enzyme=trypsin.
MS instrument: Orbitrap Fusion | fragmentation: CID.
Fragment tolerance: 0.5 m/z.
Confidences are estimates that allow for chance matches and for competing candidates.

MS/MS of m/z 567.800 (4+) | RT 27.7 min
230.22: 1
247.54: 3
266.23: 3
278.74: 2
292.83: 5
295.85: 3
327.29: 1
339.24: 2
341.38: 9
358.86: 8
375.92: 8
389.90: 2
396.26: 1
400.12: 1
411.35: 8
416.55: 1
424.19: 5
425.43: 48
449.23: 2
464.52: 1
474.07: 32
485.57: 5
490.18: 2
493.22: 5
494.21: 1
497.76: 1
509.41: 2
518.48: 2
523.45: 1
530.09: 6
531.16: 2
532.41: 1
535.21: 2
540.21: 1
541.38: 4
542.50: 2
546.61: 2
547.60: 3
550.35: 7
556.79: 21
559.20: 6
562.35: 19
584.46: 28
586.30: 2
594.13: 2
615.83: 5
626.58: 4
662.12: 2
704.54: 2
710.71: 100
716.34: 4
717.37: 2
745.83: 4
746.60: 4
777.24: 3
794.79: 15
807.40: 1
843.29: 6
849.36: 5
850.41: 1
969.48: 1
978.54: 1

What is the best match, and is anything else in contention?
* (tmt)-GHC(cam)PPAPAK(ac)PMHPENK(tmt)	0.99

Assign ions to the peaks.
y4 (716.34), y7(2+) (541.38), y10(2+) (710.71), y11(2+) (745.83), y12(2+) (794.79), y13(3+) (562.35), b2 (424.19), b4(2+) (341.38), b6 (849.36), b6(2+) (425.43), y10(3+) or b7(2+) (474.07), y4 M+1 (717.37), b6 M+1 (850.41)